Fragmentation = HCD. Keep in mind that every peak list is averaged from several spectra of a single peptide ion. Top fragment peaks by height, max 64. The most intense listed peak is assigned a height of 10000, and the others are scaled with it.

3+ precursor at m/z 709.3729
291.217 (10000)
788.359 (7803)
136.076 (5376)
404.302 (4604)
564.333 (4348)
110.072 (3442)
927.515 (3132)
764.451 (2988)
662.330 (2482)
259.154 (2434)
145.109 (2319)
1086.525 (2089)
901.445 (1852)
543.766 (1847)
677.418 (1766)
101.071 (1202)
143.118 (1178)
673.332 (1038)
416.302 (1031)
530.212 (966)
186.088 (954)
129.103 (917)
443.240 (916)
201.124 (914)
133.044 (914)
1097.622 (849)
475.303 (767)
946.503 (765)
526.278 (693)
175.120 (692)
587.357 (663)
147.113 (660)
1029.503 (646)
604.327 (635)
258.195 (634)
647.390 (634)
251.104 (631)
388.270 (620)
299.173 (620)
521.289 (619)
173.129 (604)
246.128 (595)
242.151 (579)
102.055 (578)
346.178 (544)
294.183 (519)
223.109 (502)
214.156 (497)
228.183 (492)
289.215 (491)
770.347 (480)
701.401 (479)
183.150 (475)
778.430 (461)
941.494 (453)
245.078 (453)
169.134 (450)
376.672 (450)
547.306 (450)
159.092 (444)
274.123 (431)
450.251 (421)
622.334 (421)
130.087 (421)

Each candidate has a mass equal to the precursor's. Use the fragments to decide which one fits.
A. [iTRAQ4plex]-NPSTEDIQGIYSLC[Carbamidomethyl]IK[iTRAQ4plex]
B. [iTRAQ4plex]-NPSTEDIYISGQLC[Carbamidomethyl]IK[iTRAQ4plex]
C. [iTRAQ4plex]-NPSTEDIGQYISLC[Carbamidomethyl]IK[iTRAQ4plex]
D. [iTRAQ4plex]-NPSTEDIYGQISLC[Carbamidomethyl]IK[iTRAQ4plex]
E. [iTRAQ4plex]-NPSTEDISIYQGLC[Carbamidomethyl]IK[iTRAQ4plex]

Which one? A, [iTRAQ4plex]-NPSTEDIQGIYSLC[Carbamidomethyl]IK[iTRAQ4plex]. Matches (b and y ions) = 14 for A, 9 for B, 11 for C, 10 for D and 9 for E.

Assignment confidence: secure
Assignments: {"291.217": "y1+", "788.359": "b6+", "136.076": "Y immonium", "404.302": "y2+", "564.333": "y3+", "927.515": "y6+", "764.451": "y5+", "259.154": "b1+", "145.109": "intact tag", "1086.525": "b9+", "901.445": "b7+", "677.418": "y4+", "101.071": "Q immonium", "673.332": "b5+", "530.212": "internal-PSTED", "186.088": "internal-QG", "443.240": "b3+", "201.124": "internal-SL", "133.044": "C(cam) immonium", "1097.622": "y8+", "526.278": "b4-H2O+", "1029.503": "b8+", "251.104": "internal-YS", "299.173": "internal-IQG", "173.129": "internal-SL-CO", "246.128": "internal-LC[Carbamidomethyl]-CO", "242.151": "internal-IQ", "102.055": "E immonium", "223.109": "internal-YS-CO", "214.156": "internal-IQ-CO", "770.347": "b6-H2O+", "245.078": "internal-ED", "547.306": "y3-NH3+", "274.123": "internal-LC[Carbamidomethyl]"}